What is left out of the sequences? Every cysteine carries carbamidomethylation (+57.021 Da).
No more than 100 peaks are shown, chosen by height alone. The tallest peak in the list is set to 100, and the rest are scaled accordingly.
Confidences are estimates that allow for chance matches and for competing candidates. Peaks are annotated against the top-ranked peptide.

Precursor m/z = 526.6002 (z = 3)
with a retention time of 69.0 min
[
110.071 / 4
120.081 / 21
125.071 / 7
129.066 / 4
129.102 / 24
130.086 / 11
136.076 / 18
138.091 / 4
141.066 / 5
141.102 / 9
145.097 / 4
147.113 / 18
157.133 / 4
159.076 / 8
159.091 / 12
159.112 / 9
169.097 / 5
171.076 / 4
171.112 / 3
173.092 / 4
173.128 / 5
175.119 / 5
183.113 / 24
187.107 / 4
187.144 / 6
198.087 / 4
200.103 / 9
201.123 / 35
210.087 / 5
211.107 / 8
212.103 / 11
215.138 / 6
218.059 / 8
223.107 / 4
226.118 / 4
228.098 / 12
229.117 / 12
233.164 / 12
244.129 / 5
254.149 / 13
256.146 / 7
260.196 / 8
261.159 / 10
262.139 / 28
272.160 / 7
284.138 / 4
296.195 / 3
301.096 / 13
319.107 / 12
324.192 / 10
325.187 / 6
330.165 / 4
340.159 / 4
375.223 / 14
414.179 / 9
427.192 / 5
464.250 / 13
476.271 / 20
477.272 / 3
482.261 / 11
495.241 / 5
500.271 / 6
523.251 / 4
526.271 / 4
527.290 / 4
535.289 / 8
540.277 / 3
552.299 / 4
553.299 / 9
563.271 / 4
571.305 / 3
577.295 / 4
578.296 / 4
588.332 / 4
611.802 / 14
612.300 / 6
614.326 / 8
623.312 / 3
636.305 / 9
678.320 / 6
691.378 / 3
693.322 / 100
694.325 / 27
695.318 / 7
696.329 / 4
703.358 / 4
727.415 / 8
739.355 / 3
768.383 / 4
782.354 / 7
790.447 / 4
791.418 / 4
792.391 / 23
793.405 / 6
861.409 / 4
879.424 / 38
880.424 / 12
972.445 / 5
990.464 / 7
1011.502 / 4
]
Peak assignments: [(129.102, "y1-H2O"), (130.086, "y1-NH3"), (141.066, "int. GT-H2O"), (145.097, "int. TA-CO"), (147.113, "y1"), (159.076, "int. GT"), (159.112, "int. SV-CO"), (169.097, "int. SV-H2O"), (171.112, "int. LG"), (173.092, "int. TA"), (187.107, "int. SV"), (187.144, "int. TI-CO"), (200.103, "int. AQ"), (201.123, "a2"), (211.107, "b2-H2O"), (215.138, "int. TI"), (218.059, "int. GC"), (229.117, "b2"), (244.129, "y2-H2O"), (254.149, "int. LGT-H2O"), (262.139, "y2"), (272.160, "int. LGT"), (301.096, "int. GCT-H2O"), (319.107, "int. GCT"), (324.192, "b3-H2O"), (330.165, "int. TID"), (375.223, "y3"), (476.271, "y4"), (477.272, "y4 13C"), (482.261, "b5-H2O"), (495.241, "y9-H2O(2+)"), (500.271, "b5"), (553.299, "b6-H2O"), (571.305, "b6"), (636.305, "y5"), (693.322, "y6"), (694.325, "y6 13C"), (768.383, "b8-H2O"), (792.391, "y7"), (861.409, "y8-H2O"), (879.424, "y8"), (880.424, "y8 13C")]
Likeliest peptide: EVLGTAQSVGCTIDK 99%
Theoretical neutral mass: 1576.7767 Da; Error: +1.3 ppm; Share of listed intensity explained: 59%; Bond coverage: 11 of 14; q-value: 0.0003; Order not shown by the fragments: E1-V2, L3-T5

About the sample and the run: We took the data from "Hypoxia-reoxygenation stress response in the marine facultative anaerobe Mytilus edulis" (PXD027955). Sampled organism(s): Mytilus edulis. Recorded for this sample: material: digestive gland mitochondria; extract: phosphoprotein enrichment; treatment: hypoxia-reoxygenation (10 min anoxia, 15 min reoxygenation). Digestion of the proteins employed trypsin. Data were collected on Q Exactive.